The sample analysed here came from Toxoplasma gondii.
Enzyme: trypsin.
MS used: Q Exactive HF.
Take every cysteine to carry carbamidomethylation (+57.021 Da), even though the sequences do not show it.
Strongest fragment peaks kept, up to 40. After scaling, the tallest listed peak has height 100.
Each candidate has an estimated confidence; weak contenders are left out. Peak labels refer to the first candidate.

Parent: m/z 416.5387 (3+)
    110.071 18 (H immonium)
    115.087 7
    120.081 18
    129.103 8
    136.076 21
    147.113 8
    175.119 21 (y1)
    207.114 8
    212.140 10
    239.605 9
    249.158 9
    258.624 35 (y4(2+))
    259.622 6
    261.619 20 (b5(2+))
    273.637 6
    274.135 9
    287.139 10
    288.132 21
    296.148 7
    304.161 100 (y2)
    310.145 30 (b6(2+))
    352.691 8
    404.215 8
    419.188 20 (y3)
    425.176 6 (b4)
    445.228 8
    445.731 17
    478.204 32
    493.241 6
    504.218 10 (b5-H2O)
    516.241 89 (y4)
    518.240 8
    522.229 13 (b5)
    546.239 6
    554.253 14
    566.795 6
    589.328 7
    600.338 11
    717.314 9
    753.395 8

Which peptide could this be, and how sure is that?
GEHTPPLPDER (prob. 99%)

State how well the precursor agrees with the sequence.
The deviation from the calculated m/z of 416.5387 is 0.0 ppm.